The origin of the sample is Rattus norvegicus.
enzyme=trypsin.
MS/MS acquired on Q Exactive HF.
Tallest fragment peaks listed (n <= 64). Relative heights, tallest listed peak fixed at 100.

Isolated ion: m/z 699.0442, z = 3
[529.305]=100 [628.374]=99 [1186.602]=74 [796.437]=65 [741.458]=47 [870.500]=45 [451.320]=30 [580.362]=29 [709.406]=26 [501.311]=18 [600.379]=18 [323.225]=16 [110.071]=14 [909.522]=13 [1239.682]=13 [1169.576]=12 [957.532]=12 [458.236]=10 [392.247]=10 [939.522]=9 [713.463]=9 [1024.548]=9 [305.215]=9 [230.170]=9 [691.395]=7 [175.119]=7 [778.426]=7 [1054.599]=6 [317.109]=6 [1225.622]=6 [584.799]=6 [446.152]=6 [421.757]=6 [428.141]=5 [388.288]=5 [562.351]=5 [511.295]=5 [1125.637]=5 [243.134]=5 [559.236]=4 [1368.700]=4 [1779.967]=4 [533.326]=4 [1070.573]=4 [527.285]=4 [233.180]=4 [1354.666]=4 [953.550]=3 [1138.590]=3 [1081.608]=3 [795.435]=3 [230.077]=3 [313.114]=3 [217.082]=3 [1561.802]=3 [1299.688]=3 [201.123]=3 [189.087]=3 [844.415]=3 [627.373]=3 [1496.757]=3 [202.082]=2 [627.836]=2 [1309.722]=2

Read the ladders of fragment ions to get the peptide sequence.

The precursor m/z of 699.0442 at charge 3+ translates to a neutral mass of 2094.111 Da.

Take water plus a proton (19.018) as the start and read the y series from the C-terminus:
y1 451.320: +432.302 = K(+304.21)
y2 580.362: +129.042 = E
y3 709.406: +129.044 = E
y4 796.437: +87.031 = S
y5 909.522: +113.085 = L/I
y6 1024.548: +115.026 = D
y7 1138.590: +114.042 = N
y8 1225.622: +87.032 = S
y9 1354.666: +129.044 = E
MH+ minus the last y ion: 740.45 = an unassigned stretch

b series (read from the N-terminus; start 1.007, a proton):
b1 392.247: +391.240 = S with the terminal +304.21
b2 529.305: +137.058 = H
b3 628.374: +99.069 = V
b4 741.458: +113.084 = L/I
b5 870.500: +129.042 = E
b6 957.532: +87.032 = S
b8 1186.602: +229.070 = a gap that may be D + N (this step gives no order)
b9 1299.688: +113.086 = L/I

So the match is (tmtpro)-SHVIESNDLSEEK(tmtpro), and its mass works out to 2094.109 Da. The ladders do not distinguish L from I.

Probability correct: 99%
Peak assignments:
| m/z | ion |
|---|---|
| 110.071 | imm(H) |
| 189.087 | int(ES-CO) |
| 201.123 | int(LS) |
| 202.082 | int(SN) |
| 217.082 | int(ES) |
| 230.077 | int(ND) |
| 243.134 | int(IE) |
| 305.215 | intact tag |
| 317.109 | int(SND) |
| 392.247 | b1 |
| 446.152 | int(ESND) |
| 451.320 | y1 |
| 501.311 | a2 |
| 511.295 | b2-H2O |
| 527.285 | b7-H2O^2+ |
| 529.305 | b2 |
| 562.351 | y2-H2O |
| 580.362 | y2 |
| 584.799 | b8-H2O^2+ |
| 600.379 | a3 |
| 628.374 | b3 |
| 691.395 | y3-H2O |
| 709.406 | y3 |
| 713.463 | a4 |
| 741.458 | b4 |
| 778.426 | y4-H2O |
| 796.437 | y4 |
| 870.500 | b5 |
| 909.522 | y5 |
| 939.522 | b6-H2O |
| 957.532 | b6 |
| 1024.548 | y6 |
| 1138.590 | y7 |
| 1169.576 | b8-NH3 |
| 1186.602 | b8 |
| 1225.622 | y8 |
| 1299.688 | b9 |
| 1354.666 | y9 |
| 1368.700 | b10-H2O |